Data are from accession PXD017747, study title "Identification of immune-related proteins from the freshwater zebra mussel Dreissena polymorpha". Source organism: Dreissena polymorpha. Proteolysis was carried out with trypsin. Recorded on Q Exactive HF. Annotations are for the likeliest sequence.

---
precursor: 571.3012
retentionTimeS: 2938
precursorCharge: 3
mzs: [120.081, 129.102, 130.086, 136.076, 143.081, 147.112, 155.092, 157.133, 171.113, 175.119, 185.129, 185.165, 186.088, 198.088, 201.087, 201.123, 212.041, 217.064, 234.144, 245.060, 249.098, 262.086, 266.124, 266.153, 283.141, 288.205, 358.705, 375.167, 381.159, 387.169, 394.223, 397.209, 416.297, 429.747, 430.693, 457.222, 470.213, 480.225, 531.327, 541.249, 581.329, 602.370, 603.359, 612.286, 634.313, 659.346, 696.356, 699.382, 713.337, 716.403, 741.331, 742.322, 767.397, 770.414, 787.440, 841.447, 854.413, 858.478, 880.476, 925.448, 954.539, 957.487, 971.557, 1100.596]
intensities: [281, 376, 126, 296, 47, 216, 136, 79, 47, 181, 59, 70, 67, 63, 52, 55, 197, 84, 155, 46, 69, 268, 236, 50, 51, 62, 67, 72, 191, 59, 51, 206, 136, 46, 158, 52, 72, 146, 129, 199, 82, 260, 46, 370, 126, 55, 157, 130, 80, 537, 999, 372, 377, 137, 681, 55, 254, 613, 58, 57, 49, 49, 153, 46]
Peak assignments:
mz,ion
120.081,Imm-F
129.102,y1-H2O
130.086,y1-NH3
143.081,int(AA)
147.112,y1
157.133,int(LA-CO)
185.129,int(LA)
186.088,int(QG)
201.087,int(AE)
249.098,b2-NH3
266.124,b2
358.705,y6++
394.223,y7++
416.297,y3
429.747,y8++
470.213,b4
531.327,y4
541.249,b5
612.286,b6
699.382,y6-NH3
713.337,a7
716.403,y6
741.331,b7
770.414,y7-NH3
787.440,y7
841.447,y8-NH3
854.413,b8
858.478,y8
925.448,b9
954.539,y9-NH3
971.557,y9
1100.596,y10
ID: HQGFAAELAANADRLK
Certainty: 99%
Not ruled out: none in contention
Formula: C74H118N24O23; Precursor error: +0.9 ppm; Intensity explained: 60%; Backbone bonds with an ion: 11 of 15; Observed mass: 1710.882 Da